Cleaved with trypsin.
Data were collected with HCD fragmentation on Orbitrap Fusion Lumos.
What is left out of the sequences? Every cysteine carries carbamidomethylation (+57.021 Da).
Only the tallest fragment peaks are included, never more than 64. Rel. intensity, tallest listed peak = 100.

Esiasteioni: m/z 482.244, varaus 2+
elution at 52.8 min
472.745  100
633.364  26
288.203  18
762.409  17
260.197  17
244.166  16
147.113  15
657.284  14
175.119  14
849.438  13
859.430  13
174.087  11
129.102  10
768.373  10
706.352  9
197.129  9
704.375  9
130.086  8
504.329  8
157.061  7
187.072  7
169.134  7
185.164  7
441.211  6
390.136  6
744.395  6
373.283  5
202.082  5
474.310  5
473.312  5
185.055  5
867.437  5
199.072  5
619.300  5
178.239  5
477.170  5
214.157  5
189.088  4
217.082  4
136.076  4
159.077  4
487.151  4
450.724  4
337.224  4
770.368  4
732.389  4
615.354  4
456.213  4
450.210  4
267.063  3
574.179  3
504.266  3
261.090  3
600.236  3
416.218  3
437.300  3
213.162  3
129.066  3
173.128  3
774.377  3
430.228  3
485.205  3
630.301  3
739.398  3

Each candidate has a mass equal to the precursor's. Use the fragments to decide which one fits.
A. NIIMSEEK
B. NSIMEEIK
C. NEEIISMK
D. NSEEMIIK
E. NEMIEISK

Pick D, NSEEMIIK. Ion matches (b and y): 2 for A, 5 for B, 2 for C, 7 for D and 2 for E.

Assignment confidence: secure, 99%
Assignments: y1 147.113; y2 260.197; y3 373.283; y5 633.364; y6 762.409; y7 849.438; b2 202.082; y1-H2O 129.102; y1-NH3 130.086; y5-H2O 615.354; y6-H2O 744.395; y7-H2O²⁺ 416.218; b2-NH3 185.055; b5-NH3 574.179; a2 174.087; int. EEM 390.136